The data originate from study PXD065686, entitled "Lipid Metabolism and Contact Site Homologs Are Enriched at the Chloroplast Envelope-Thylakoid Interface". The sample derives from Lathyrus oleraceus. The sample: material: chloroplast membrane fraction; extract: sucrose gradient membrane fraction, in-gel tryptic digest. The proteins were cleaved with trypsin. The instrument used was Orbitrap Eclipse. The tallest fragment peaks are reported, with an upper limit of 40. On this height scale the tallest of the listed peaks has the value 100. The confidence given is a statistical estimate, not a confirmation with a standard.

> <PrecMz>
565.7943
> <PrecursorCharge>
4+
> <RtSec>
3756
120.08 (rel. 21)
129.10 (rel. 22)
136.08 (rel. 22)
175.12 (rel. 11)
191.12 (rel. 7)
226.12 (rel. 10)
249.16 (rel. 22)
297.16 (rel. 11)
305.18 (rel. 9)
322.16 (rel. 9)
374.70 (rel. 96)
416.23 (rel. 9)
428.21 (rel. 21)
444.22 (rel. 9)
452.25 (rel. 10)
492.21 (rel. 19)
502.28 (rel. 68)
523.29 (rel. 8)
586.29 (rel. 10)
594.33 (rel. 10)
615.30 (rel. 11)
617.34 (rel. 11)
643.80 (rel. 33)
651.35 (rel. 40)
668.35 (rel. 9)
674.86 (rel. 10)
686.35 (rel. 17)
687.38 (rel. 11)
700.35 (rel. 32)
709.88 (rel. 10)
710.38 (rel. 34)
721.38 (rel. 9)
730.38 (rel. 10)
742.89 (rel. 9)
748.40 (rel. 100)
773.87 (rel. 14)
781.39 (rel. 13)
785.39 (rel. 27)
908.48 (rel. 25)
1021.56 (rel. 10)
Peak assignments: F immonium (120.08) | y1-H2O (129.10) | internal PGA (226.12) | internal PGAA (297.16) | y3 (305.18) | y8^2 (374.70) | b4-CH4SO (428.21) | internal PGAAF (444.22) | y4 (452.25) | b4 (492.21) | y5 (523.29) | b10^2 (586.29) | y6 (594.33) | b11^2 (643.80) | y7 (651.35) | b19^3 (686.35) | b12^2 (700.35) | y8-H2O (730.38) | y8 (748.40) | b7 (785.39)
Hits:
- KSEM[Oxidation]PPVKEEDLIPGAAFTGK	0.99
Formula: C100H162N24O33S
Theoretical neutral mass: 2259.1457 Da
Precursor mass error: +1.1 ppm
Explained intensity: 61%
Bond coverage: 12 of 20
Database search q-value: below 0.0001
Neutral mass: 2259.148 Da
Stretches of unproven order: K1-M4, P5-V7, K8-E10, G20-K21